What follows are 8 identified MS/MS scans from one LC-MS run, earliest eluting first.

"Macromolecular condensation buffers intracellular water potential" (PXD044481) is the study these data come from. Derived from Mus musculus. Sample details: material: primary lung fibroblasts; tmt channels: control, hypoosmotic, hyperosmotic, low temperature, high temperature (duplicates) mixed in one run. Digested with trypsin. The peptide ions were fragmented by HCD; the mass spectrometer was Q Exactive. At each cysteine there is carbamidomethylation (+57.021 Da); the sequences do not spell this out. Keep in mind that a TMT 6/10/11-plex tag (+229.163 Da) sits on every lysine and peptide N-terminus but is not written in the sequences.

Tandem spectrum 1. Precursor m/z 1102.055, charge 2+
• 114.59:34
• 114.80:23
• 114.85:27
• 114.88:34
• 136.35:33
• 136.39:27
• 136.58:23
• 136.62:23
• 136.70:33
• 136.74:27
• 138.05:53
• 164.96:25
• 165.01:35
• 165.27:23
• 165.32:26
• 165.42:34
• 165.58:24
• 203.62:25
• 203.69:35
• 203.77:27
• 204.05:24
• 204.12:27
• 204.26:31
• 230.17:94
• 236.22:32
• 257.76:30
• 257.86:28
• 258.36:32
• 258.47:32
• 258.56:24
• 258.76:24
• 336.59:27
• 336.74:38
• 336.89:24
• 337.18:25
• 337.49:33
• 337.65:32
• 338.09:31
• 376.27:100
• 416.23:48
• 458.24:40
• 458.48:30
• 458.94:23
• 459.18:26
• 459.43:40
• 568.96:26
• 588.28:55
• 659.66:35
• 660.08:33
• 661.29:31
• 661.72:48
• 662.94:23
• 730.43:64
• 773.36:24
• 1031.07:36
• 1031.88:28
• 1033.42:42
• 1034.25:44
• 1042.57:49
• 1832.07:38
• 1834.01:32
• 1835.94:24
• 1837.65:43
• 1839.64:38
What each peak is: 230.17 whole tag, 376.27 y1, 416.23 b2, 588.28 b4, 730.43 y5, 773.36 b6, 1042.57 y9
Best candidate: ADGDNAGTAGTPGGTPAADK selected as M+1
Chance of being right: 85%
Other contenders: something unlisted, probability 15%

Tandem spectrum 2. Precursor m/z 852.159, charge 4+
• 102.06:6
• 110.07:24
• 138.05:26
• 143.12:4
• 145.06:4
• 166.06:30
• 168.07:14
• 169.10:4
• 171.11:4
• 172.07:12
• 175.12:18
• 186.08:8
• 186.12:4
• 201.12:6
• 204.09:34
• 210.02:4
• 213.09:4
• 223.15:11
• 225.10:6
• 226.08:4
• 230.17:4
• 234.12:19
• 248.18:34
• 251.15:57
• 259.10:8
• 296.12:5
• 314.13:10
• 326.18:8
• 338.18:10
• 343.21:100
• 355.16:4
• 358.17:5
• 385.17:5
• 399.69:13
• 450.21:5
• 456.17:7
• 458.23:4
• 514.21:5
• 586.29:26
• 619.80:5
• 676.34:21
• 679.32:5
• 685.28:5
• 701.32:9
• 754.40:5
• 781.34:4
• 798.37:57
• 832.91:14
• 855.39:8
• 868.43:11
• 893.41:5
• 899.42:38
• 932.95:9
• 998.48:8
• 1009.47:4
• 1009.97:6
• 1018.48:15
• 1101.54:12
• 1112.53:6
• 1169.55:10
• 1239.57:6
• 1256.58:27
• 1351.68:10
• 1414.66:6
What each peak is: 102.06 imm. E, 110.07 imm. H, 143.12 internal GI-CO, 145.06 internal SG, 169.10 internal AP, 171.11 internal GI, 172.07 internal NG, 175.12 y1, 201.12 internal IS, 213.09 internal PD, 225.10 internal HS, 230.17 whole tag, 259.10 internal SGN, 296.12 internal SPE-H2O, 314.13 internal SPE, 326.18 y3-NH3, 343.21 y3, 355.16 internal PEGA, 358.17 internal SGNV, 385.17 internal ASPE, 399.69 y7^2+, 450.21 y8^2+, 456.17 internal PDQD, 458.23 y4, 514.21 internal PTDAE, 586.29 y5, 676.34 b12^2+, 701.32 y6, 781.34 y7-NH3, 798.37 y7, 832.91 b15^2+, 868.43 b16^2+, 899.42 y8, 932.95 b17^2+, 998.48 y9, 1009.47 b19-H2O^2+, 1009.97 b19-NH3^2+, 1018.48 b19^2+, 1112.53 y10, 1169.55 y11, 1239.57 y12-NH3, 1256.58 y12, 1351.68 b12
Best candidate: IHSANSASPEGAPTDAENGISGNVTPDQDPAR selected as M+1
Chance of being right: 98%
Other contenders: -

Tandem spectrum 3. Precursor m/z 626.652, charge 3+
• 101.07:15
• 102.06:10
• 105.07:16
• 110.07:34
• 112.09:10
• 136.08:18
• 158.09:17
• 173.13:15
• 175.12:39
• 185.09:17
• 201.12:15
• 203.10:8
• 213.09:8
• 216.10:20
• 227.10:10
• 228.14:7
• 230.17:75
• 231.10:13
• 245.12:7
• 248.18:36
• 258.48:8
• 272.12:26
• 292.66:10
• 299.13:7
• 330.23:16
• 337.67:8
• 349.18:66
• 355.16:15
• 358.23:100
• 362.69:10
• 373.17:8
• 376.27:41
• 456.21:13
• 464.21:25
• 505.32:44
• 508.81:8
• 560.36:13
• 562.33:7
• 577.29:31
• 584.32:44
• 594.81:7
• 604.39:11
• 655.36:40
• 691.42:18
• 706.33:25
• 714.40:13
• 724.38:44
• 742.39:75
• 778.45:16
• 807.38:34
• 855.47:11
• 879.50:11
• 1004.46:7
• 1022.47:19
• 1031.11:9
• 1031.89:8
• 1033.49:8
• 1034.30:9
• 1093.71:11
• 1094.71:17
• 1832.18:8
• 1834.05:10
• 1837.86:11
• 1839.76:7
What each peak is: 101.07 imm. Q, 102.06 imm. E, 112.09 imm. R-NH3, 158.09 y1-NH3, 173.13 internal SI-CO, 175.12 y1, 201.12 internal SI, 203.10 internal TE-CO, 213.09 internal TE-H2O, 216.10 internal SQ, 227.10 internal PE, 230.17 whole tag, 231.10 internal TE, 245.12 y2-NH3, 330.23 a1, 349.18 y3, 358.23 b1, 464.21 y4, 577.29 y5, 584.32 b3, 655.36 b4, 706.33 y6, 714.40 a5, 724.38 b5-H2O, 742.39 b5, 807.38 y7, 855.47 b6, 1004.46 y9-H2O, 1022.47 y9
Best candidate: QPEASISQTEIDSSR selected as M+1
Chance of being right: 99%
Other contenders: -

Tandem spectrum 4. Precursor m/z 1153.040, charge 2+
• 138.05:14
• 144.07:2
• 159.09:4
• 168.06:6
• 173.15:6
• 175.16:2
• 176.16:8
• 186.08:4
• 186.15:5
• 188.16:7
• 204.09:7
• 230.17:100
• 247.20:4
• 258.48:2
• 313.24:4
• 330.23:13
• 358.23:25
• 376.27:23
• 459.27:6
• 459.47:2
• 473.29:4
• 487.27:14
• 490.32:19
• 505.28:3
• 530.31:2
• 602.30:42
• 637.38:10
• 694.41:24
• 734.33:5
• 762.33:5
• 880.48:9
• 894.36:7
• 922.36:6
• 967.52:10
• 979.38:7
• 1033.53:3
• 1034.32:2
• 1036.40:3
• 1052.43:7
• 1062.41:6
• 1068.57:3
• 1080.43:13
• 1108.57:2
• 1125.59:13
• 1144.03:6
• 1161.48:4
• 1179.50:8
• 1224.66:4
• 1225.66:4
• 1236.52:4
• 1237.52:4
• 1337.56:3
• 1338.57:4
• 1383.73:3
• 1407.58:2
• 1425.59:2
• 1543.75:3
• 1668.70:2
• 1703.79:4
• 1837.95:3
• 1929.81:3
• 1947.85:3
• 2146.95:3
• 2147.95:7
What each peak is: 159.09 imm. W, 230.17 whole tag, 330.23 a1, 358.23 b1, 376.27 y1, 459.27 a2, 473.29 y2-NH3, 487.27 b2, 490.32 y2, 602.30 b3, 637.38 y3, 694.41 y4, 734.33 a4, 762.33 b4, 880.48 y5, 894.36 a5, 922.36 b5, 967.52 y6, 979.38 b6, 1052.43 a7, 1062.41 b7-H2O, 1068.57 y7, 1080.43 b7, 1108.57 y8-NH3, 1125.59 y8, 1144.03 parent-NH3^2+, 1161.48 b8-H2O, 1179.50 b8, 1224.66 y9, 1225.66 y9 13C, 1236.52 b9, 1237.52 b9 13C, 1337.56 b10, 1338.57 b10 13C, 1929.81 y15-NH3
Best candidate: QEDCCGTVGTSWGFNK selected as M+1
Chance of being right: 99%
Other contenders: -

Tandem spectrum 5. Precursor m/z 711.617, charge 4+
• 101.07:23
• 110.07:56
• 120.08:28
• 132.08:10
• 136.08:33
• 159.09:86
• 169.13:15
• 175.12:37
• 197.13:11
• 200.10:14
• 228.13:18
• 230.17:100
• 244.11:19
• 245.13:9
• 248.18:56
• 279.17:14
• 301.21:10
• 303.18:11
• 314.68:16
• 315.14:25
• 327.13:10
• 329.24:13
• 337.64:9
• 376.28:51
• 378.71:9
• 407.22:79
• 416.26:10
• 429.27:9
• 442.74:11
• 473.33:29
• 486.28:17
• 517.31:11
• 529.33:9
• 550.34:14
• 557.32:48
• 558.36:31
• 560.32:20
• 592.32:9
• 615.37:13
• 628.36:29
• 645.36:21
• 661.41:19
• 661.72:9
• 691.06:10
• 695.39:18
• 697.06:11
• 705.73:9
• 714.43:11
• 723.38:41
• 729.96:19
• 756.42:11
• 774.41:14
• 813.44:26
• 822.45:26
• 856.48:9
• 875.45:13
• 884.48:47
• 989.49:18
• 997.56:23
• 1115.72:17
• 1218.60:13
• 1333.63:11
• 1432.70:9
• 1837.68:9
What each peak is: 101.07 imm. Q, 159.09 imm. W, 175.12 y1, 200.10 internal GAA, 228.13 internal GAV, 230.17 whole tag, 301.21 b1, 303.18 y2, 315.14 internal WGA, 416.26 y3, 429.27 b2, 486.28 b3, 517.31 y4, 529.33 a4, 557.32 b4, 628.36 b5, 645.36 y5, 756.42 b6, 774.41 y6, 813.44 b7, 856.48 a8, 875.45 y7, 884.48 b8, 989.49 y8, 997.56 b9, 1218.60 y10, 1333.63 y11, 1432.70 y12
Best candidate: AQGAAQGAIWGAVVDTQNTEQTLQR selected as M+1
Chance of being right: 90%
Other contenders: -

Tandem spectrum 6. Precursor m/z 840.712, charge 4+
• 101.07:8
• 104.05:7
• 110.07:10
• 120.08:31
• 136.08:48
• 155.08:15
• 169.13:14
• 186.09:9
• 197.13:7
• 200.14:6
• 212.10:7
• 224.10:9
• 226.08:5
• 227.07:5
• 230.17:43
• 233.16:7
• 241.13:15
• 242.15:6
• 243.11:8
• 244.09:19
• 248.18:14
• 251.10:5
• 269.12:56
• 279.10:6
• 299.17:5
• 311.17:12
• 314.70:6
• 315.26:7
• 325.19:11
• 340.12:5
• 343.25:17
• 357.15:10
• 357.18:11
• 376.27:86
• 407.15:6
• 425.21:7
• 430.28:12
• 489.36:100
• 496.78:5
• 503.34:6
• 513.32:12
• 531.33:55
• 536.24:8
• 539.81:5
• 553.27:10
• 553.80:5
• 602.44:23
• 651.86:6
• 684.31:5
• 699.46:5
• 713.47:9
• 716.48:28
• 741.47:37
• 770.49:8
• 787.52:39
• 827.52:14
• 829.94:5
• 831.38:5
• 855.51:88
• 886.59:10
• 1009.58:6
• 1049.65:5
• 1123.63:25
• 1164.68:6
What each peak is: 101.07 imm. Q, 104.05 imm. M, 120.08 imm. F, 136.08 imm. Y, 155.08 internal PG, 169.13 internal PV-CO, 186.09 internal AN, 197.13 internal PV, 212.10 internal NP, 230.17 whole tag, 242.15 internal IQ, 243.11 internal NQ, 244.09 internal QD, 251.10 internal DY-CO, 269.12 internal NPG, 279.10 internal DY, 299.17 internal ANL, 311.17 internal NPV, 315.26 a1, 325.19 internal PLN, 343.25 b1, 357.15 internal NNQ, 357.18 internal IQD, 376.27 y1, 407.15 internal QDY, 425.21 internal NPVN, 430.28 b2, 489.36 y2, 503.34 a3, 513.32 b3-H2O, 531.33 b3, 553.27 internal PVNNQ, 602.44 y3, 684.31 internal PVNNQM, 699.46 y4-NH3, 713.47 a5, 716.48 y4, 741.47 b5, 770.49 y5-NH3, 787.52 y5, 827.52 a6, 855.51 b6, 886.59 y6, 1009.58 b8, 1049.65 y7, 1123.63 b9, 1164.68 y8
Best candidate: ISTPLNPGNPVNNQMFIQDYVANLLK selected as M+1
Chance of being right: 95%
Other contenders: -

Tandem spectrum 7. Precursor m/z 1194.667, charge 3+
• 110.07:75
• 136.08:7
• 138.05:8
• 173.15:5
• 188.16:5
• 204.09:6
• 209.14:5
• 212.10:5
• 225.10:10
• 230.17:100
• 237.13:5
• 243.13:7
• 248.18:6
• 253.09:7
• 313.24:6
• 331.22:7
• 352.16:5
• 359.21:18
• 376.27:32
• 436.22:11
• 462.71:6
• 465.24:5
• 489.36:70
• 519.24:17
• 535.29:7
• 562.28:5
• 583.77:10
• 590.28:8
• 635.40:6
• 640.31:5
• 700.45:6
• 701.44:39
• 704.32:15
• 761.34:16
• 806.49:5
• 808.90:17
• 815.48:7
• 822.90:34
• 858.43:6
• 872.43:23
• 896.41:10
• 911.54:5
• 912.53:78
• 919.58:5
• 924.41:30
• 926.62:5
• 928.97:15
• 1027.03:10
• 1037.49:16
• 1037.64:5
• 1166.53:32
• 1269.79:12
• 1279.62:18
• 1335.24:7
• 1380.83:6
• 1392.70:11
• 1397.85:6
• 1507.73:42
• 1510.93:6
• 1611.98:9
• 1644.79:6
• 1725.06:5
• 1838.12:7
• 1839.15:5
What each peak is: 110.07 imm. H, 136.08 imm. Y, 209.14 internal HV-CO, 212.10 internal PN, 225.10 internal DH-CO, 230.17 whole tag, 237.13 internal HV, 243.13 internal LE, 253.09 internal DH, 331.22 a1, 352.16 internal DHV, 359.21 b1, 376.27 y1, 465.24 internal LDHV, 489.36 y2, 519.24 b2, 562.28 a3, 590.28 b3, 635.40 y7^2+, 700.45 internal TLQK, 701.44 y4, 704.32 b4, 761.34 b5, 806.49 y10^2+, 815.48 y5, 822.90 b12^2+, 872.43 b13^2+, 896.41 a6, 912.53 y6, 919.58 y12^2+, 924.41 b6, 928.97 b14^2+, 1027.03 b16-H2O^2+, 1037.49 b7, 1037.64 y14^2+, 1166.53 b8, 1269.79 y7, 1279.62 b9, 1335.24 b19^2+, 1380.83 y8-NH3, 1392.70 b10, 1397.85 y8, 1507.73 b11, 1510.93 y9, 1611.98 y10, 1644.79 b12, 1725.06 y11
Best candidate: ECANGYLELLDHVLLTLQKPNPDLK selected as M+1
Chance of being right: 99%
Other contenders: -

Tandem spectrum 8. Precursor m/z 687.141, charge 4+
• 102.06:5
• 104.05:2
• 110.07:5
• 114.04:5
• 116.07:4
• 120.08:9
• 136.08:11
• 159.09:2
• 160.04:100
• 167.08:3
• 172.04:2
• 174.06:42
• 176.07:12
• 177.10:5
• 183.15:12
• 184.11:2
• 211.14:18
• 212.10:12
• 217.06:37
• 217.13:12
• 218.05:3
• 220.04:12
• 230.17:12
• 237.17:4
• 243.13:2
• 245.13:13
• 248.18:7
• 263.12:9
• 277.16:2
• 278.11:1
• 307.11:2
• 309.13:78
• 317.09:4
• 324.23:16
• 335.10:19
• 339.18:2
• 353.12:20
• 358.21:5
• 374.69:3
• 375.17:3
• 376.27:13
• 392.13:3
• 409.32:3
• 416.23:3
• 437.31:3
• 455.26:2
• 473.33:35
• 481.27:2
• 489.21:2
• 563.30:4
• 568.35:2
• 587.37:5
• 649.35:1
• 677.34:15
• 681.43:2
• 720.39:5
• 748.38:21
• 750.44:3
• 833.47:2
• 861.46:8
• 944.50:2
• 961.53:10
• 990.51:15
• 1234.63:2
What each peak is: 102.06 imm. E, 120.08 imm. F, 136.08 imm. Y, 230.17 whole tag, 237.17 y2^2+, 324.23 internal LPI, 358.21 internal PFL, 375.17 internal PNY, 376.27 y1, 416.23 b2, 437.31 internal LPIL, 455.26 internal PFLP, 473.33 y2, 481.27 y6^2+, 489.21 internal PNYN, 563.30 b3, 568.35 internal PFLPI, 587.37 y3, 649.35 a4, 677.34 b4, 681.43 internal PFLPIL, 720.39 a5, 748.38 b5, 750.44 y4, 833.47 a6, 861.46 b6, 944.50 y6-NH3, 961.53 y6, 990.51 b7, 1234.63 b9
Best candidate: EGFNALEPFLPILIPNYNPK selected as M+1
Chance of being right: 99%
Other contenders: -